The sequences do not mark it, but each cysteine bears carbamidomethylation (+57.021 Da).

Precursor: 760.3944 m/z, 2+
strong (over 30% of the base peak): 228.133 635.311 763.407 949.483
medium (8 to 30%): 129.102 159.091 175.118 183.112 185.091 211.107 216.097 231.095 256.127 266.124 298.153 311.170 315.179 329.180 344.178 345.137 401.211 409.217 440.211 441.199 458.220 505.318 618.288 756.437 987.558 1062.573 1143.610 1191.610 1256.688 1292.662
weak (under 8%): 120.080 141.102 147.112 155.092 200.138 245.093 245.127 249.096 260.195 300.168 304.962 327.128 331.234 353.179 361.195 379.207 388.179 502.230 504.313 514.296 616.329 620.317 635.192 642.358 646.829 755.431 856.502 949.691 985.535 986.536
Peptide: LNTELWKPESFR
Assignment confidence: confident
Competing matches: n/a
Elemental formula: C70H106N18O20
Precursor mass error: -5.8 ppm
Protein match: Lysine-specific demethylase 3A (Kdm3a, Q6PCM1)
Location: 985-996
Measured neutral mass: 1518.774 Da
Peak identities: 120.080 is imm(F) | 159.091 is imm(W) | 175.118 is y1 | 200.138 is a2 | 211.107 is b2-NH3 | 216.097 is internal NT | 228.133 is b2 | 231.095 is internal TE | 300.168 is internal LW | 311.170 is b3-H2O | 315.179 is internal WK | 327.128 is internal NTE-H2O | 329.180 is b3 | 344.178 is internal TEL | 345.137 is internal NTE | 409.217 is y3 | 440.211 is b4-H2O | 441.199 is b4-NH3 | 458.220 is b4 | 618.288 is y5-NH3 | 635.311 is y5 | 646.829 is y10^2+ | 763.407 is y6 | 949.483 is y7 | 1062.573 is y8 | 1191.610 is y9 | 1292.662 is y10

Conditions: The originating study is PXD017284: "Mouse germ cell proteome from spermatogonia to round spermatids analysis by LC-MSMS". Derived from Mus musculus. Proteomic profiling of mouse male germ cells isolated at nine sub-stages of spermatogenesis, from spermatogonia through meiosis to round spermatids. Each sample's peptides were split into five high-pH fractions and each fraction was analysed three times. Proteolysis was carried out with trypsin. Fragmentation: HCD; instrument: Q Exactive HF.